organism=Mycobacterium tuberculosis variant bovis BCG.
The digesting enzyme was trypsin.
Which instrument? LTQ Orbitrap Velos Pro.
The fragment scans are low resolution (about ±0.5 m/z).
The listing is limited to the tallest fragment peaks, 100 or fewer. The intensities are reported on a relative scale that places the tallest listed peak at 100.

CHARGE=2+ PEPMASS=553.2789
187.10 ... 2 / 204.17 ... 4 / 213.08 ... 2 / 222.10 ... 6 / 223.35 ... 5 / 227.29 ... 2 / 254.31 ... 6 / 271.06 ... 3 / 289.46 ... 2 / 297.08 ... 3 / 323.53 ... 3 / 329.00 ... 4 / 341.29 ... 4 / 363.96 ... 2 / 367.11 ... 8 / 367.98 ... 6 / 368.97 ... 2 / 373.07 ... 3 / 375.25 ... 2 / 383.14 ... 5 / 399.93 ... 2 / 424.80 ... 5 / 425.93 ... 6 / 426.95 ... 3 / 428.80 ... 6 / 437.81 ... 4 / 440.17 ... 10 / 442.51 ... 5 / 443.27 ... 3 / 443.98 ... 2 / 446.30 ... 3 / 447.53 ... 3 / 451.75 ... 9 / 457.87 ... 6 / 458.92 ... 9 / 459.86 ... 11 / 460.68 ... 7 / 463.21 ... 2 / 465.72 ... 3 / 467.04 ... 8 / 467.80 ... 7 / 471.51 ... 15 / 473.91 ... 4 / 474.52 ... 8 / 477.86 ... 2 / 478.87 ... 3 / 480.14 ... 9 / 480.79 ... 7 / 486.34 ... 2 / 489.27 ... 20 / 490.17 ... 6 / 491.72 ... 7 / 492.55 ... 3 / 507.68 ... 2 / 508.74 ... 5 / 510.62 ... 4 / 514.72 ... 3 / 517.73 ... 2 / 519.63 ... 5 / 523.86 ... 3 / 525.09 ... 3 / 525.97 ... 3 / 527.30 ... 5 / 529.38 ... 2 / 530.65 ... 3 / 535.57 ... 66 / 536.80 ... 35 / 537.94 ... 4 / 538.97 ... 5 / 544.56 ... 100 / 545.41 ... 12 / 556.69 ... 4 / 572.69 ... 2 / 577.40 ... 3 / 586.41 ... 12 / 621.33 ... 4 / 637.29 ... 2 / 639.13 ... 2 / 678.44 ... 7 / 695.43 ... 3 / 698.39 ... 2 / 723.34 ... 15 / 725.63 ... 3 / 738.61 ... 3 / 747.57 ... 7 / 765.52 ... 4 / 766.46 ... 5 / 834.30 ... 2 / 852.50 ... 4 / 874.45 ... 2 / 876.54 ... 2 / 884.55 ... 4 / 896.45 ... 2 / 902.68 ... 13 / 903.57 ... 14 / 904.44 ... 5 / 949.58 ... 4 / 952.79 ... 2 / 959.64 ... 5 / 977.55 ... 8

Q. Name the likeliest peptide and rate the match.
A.
1. RPEHTGSHGK (almost certain)

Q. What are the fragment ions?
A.
544.56: precursor-H2O^2
723.34: y7
902.68: b8
586.41: y6
451.75: b8^2
678.44: b6
254.31: b2
959.64: b9
204.17: y2
949.58: y9
341.29: y3
852.50: y8
621.33: b5
884.55: b8-H2O
765.52: b7

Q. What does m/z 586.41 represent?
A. m/z 586.41 is due to y6, that is, the last 6 residues (TGSHGK), charge 1+.

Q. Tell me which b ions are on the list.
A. b2, b5, b6, b7, b8 and b9.

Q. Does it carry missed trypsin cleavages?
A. The peptide contains none.

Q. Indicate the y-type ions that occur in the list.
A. y2, y3, y6, y7, y8 and y9.